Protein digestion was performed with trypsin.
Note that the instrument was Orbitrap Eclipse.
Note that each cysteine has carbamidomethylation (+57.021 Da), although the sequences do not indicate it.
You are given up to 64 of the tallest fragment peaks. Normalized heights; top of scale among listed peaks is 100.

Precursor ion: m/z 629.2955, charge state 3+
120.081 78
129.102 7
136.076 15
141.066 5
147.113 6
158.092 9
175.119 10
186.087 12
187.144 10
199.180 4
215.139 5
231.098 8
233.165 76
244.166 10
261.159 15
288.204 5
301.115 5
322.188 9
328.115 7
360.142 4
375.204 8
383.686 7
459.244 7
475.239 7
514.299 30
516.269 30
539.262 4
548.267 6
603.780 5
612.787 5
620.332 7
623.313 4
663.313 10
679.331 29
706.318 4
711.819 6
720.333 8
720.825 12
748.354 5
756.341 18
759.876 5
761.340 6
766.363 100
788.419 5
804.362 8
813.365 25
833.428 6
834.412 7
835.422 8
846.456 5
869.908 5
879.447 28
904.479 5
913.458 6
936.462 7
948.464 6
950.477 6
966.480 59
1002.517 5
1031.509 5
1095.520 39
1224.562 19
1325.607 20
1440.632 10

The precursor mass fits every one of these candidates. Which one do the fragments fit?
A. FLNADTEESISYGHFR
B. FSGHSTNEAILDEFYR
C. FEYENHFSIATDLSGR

The answer is FLNADTEESISYGHFR, option A. b and y ions with a match: 22 for A, 2 for B and 2 for C.

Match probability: 99%
Annotation: 766.363 is y6 | 120.081 is immonium F | 233.165 is a2 | 966.480 is y8 | 1095.520 is y9 | 516.269 is y4 | 679.331 is y5 | 879.447 is y7 | 813.365 is y14++ | 1325.607 is y11 | 1224.562 is y10 | 756.341 is y13++ | 261.159 is b2 | 136.076 is immonium Y | 720.825 is y12++ | 186.087 is NA internal | 1440.632 is y12 | 175.119 is y1 | 663.313 is y11++ | 158.092 is y1-NH3 | 322.188 is y2 | 231.098 is TE internal | 804.362 is y14-H2O++ | 375.204 is b3 | 459.244 is y3 | 383.686 is y6++ | 948.464 is y8-H2O | 548.267 is y9++ | 711.819 is y12-H2O++ | 603.780 is y10-H2O++ | 869.908 is y15++ | 301.115 is NAD internal | 612.787 is y10++ | 748.354 is y6-H2O | 360.142 is TEE internal | 539.262 is y9-H2O++